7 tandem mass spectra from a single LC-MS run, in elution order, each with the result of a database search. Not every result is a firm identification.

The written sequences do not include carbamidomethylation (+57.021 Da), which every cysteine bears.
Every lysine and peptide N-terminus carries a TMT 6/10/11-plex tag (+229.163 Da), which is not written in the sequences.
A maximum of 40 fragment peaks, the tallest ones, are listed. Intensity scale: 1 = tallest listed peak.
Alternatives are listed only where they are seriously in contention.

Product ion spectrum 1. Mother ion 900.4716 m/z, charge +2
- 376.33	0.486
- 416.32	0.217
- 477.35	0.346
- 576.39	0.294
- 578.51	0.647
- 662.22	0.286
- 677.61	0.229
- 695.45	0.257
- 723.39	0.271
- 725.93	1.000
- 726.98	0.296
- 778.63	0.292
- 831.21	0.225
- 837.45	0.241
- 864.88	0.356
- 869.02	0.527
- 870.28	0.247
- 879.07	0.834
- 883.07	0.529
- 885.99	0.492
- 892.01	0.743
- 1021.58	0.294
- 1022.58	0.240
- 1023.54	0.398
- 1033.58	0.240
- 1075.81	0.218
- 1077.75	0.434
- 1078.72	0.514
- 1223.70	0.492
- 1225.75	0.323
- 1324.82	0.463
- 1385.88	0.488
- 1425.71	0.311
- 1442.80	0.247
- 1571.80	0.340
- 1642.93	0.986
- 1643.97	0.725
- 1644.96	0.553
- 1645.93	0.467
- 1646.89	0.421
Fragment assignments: 376.33 (y(1)); 477.35 (y(2)); 578.51 (y(3)); 677.61 (y(4)); 778.63 (y(5)); 1077.75 (y(10)); 416.32 (b(2)); 576.39 (b(3)); 723.39 (b(4)); 837.45 (b(6)); 695.45 (a(4))
Putative peptide: GECFGGGGATVTTK (confidence 0.99)
Protein: ATP-dependent DNA helicase Q4 (RECQL4, O94761)
Residues the ladder does not order: G1-E2, G7-A9

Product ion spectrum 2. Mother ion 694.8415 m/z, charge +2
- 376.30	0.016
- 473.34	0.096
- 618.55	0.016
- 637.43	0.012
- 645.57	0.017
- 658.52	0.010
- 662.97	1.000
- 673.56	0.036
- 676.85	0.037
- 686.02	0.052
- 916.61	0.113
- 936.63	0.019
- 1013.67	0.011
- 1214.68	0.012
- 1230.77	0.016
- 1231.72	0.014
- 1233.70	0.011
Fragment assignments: 637.43 (b(3)); 936.63 (b(6)); 1214.68 (b(8)); 686.02 (precursor-H2O^2+)
Putative peptide: DYESLVM[+15.9949]MR (confidence 0.50); DYESLVMM[+15.9949]R (confidence 0.35)
The site of the modification is ambiguous.
Protein: DnaJ homolog subfamily C member 17 (DNAJC17, Q9NVM6)

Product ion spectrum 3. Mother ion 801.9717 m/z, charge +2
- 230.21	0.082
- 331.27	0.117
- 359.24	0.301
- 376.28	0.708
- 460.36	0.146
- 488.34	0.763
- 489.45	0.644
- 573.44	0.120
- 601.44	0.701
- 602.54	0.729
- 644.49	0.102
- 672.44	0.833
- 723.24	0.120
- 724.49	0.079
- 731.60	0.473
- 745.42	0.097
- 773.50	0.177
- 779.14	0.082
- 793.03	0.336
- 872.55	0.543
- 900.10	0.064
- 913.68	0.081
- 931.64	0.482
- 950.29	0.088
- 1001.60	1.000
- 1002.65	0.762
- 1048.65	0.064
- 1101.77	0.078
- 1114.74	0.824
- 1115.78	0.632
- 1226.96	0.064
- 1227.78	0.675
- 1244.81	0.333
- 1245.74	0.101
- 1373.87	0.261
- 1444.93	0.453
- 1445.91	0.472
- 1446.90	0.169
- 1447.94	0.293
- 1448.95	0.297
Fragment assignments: 376.28 (y(1)); 489.45 (y(2)); 602.54 (y(3)); 731.60 (y(4)); 931.64 (y(6)); 1002.65 (y(7)); 1115.78 (y(8)); 1244.81 (y(9)); 359.24 (b(1)); 488.34 (b(2)); 601.44 (b(3)); 672.44 (b(4)); 872.55 (b(6)); 1001.60 (b(7)); 1114.74 (b(8)); 1227.78 (b(9)); 913.68 (y(6)-H2O); 1226.96 (y(9)-H2O); 331.27 (a(1)); 460.36 (a(2)); 573.44 (a(3)); 644.49 (a(4)); 773.50 (a(5)); 793.03 (precursor-H2O^2+); 1245.74 (y(9) iso1)
Putative peptide: EELAEAEIIK (confidence 0.99)
Protein: Integrator complex subunit 13 (INTS13, Q9NVM9)
Residues the ladder does not order: E5-A6

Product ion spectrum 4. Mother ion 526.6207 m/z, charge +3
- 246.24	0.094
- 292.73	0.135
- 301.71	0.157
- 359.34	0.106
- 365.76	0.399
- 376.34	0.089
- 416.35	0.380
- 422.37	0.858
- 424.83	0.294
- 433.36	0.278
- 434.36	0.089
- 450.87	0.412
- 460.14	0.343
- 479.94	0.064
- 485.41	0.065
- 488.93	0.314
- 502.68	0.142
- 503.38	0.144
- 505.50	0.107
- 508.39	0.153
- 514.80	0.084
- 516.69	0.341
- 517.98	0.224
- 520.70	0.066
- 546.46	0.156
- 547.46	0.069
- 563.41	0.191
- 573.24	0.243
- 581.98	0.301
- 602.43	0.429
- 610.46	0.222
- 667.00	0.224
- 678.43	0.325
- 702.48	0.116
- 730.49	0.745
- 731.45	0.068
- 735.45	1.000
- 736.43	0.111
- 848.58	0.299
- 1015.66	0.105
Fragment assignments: 246.24 (y(2)); 359.34 (y(3)); 416.35 (y(4)); 563.41 (y(5)); 678.43 (y(6)); 735.45 (y(7)); 848.58 (y(8)); 424.83 (y(8)^2+); 488.93 (y(9)^2+); 503.38 (b(3)); 602.43 (b(4)); 301.71 (b(4)^2+); 730.49 (b(5)); 365.76 (b(5)^2+); 422.37 (b(6)^2+); 450.87 (b(7)^2+); 1015.66 (b(8)); 508.39 (b(8)^2+); 581.98 (b(9)^2+); 610.46 (b(10)^2+); 667.00 (b(11)^2+); 546.46 (y(5)-NH3); 479.94 (y(9)-H2O^2+); 485.41 (b(3)-H2O); 702.48 (b(12)^2+ or a(5)); 520.70 (precursor-H2O^3+); 547.46 (y(5)-NH3 iso1); 731.45 (b(5) iso1); 736.43 (y(7) iso1)
Putative peptide: DGTVQLGDFGIAR (confidence 0.99)
Protein: Serine/threonine-protein kinase Nek1 (NEK1, Q96PY6)
Residues the ladder does not order: D1-T3, A12-R13

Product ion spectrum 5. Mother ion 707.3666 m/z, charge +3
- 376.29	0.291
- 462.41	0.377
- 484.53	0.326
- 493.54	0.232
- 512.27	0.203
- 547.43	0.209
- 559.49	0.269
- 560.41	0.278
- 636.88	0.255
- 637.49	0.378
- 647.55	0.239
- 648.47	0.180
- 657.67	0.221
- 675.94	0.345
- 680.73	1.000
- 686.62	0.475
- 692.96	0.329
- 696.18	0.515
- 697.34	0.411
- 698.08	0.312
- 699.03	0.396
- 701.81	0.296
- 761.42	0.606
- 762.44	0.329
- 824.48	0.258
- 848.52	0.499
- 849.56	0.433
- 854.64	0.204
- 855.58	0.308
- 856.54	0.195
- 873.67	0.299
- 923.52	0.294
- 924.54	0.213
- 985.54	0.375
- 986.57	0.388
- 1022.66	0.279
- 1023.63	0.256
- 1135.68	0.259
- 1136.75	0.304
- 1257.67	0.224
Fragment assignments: 761.42 (y(7)); 848.52 (y(8)); 985.54 (y(9)); 493.54 (y(9)^2+); 824.48 (b(5)); 923.52 (b(6)); 1022.66 (b(7)); 1135.68 (b(8)); 636.88 (b(9)^2+); 680.73 (b(10)^2+); 559.49 (b(8)-H2O^2+); 701.81 (precursor-H2O^3+); 762.44 (y(7) iso1); 924.54 (b(6) iso1)
Putative peptide: YECAAVVLHSPLTSGMR (confidence 0.85)
Protein: Alpha/beta hydrolase domain-containing protein 17A (ABHD17A, Q96GS6)
Residues the ladder does not order: Y1-A5, P11-R17

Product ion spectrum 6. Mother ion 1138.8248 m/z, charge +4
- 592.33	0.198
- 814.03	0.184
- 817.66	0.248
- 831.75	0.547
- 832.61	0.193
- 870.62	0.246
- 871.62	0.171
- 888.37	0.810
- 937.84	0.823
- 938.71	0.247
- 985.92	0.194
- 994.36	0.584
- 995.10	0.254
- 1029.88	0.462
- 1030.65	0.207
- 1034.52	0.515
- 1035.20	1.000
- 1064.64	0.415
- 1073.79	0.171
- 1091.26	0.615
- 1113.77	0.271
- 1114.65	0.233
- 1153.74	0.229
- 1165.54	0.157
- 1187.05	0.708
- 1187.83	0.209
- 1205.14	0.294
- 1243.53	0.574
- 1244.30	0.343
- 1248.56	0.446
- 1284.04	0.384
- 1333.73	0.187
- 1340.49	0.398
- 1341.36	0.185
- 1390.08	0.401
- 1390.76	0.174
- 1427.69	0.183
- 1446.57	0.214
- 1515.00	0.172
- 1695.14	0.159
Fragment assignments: 592.33 (y(3)); 870.62 (y(5)); 1165.54 (y(8)); 1427.69 (y(10)); 814.03 (y(12)^2+); 985.92 (y(15)^2+); 1034.52 (y(16)^2+); 1248.56 (y(20)^2+); 1284.04 (y(21)^2+); 1340.49 (y(22)^2+); 1390.08 (y(23)^2+); 1446.57 (y(24)^2+); 1515.00 (y(25)^2+); 1333.73 (y(34)^3+); 1153.74 (b(9)); 831.75 (b(13)^2+); 994.36 (b(16)^2+); 1029.88 (b(17)^2+); 1187.05 (b(20)^2+); 1243.53 (b(21)^2+); 1113.77 (b(19)-H2O^2+); 937.84 (b(15)^2+ or b(24)^3+); 1091.26 (y(27)^3+ or y(17)^2+); 871.62 (y(5) iso1)
Putative peptide: LVLGTHTSDEQNHLVIASVQLPNDDAQFDASHYDSEK (confidence 0.90)
Protein: Histone-binding protein RBBP4 (RBBP4, Q09028)
Residues the ladder does not order: L1-L3, G4-D9, E10-N12, S18-Q20, N23-D25, A26-Q27, F28-D29, A30-H32, Y33-D34, S35-K37

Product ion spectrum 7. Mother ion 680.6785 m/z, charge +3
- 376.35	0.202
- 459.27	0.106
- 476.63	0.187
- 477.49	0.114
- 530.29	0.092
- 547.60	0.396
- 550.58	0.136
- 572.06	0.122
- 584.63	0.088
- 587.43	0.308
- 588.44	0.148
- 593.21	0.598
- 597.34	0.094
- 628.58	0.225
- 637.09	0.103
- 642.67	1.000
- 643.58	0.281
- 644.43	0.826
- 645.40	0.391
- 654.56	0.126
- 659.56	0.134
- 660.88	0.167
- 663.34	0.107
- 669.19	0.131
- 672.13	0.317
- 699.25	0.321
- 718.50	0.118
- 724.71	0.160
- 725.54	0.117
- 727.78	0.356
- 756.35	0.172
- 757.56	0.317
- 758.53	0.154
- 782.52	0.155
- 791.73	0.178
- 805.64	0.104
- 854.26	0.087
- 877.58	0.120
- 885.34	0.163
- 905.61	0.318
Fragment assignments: 459.27 (y(4)); 530.29 (y(5)); 587.43 (y(6)); 644.43 (y(7)); 757.56 (y(8)); 724.71 (y(14)^2+); 877.58 (b(6)); 642.67 (b(9)^2+); 699.25 (b(10)^2+); 727.78 (b(11)^2+); 791.73 (b(13)^2+); 718.50 (b(11)-H2O^2+); 782.52 (b(13)-H2O^2+); 593.21 (b(8)^2+ or b(3)); 588.44 (y(6) iso1); 645.40 (y(7) iso1); 758.53 (y(8) iso1)
Putative peptide: FDTGNLCM[+15.9949]VIGGANLGR (confidence 0.90)
Protein: Small ribosomal subunit protein eS4, Y isoform 1 (RPS4Y1, P22090)
Residues the ladder does not order: F1-T3, G4-L6, C7-V9, N14-R17

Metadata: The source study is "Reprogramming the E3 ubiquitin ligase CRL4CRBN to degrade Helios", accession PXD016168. The sample was taken from Homo sapiens. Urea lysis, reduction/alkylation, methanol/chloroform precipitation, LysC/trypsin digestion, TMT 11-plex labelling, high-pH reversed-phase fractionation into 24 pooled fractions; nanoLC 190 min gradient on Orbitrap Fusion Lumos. The sample: run type: fraction series; strain: Jurkat; material: cells; health: T-cell acute lymphoblastic leukemia cell line; time: 4 hours; tmt channels: vehicle (DMSO) x3, ALV1 1 µM, ALV2 1 µM; fraction: 18. Proteolysis was carried out with trypsin. Instrument used: Orbitrap Fusion Lumos. Fragmentation used: CID. Fragment tolerance: 0.5 m/z.